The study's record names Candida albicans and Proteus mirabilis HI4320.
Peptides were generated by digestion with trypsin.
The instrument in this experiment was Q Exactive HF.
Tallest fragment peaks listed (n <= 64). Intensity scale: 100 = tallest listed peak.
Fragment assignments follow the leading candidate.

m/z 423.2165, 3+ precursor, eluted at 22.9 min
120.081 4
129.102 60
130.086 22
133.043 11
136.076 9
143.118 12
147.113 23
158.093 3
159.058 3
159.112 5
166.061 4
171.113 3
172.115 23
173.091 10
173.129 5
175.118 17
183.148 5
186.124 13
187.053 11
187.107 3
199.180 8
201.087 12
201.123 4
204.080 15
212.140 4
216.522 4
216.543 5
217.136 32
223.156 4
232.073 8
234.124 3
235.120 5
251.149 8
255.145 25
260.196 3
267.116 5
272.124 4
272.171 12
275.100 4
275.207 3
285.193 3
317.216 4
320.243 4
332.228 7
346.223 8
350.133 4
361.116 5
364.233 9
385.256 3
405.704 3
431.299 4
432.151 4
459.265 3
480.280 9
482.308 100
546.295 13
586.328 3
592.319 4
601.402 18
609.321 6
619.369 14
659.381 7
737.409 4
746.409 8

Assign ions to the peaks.
147.113 y1, 260.196 y2, 317.216 y3, 159.112 y3++, 480.280 y4, 609.321 y5, 737.409 y6, 232.073 b2, 361.116 b3, 432.151 b4, 129.102 y1-H2O, 130.086 y1-NH3, 133.043 a1, 204.080 a2, 136.076 imm. Y

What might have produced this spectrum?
{"C(+57.02)AEAVKEYGIK": "almost certain"}

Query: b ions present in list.
b2, b3 and b4.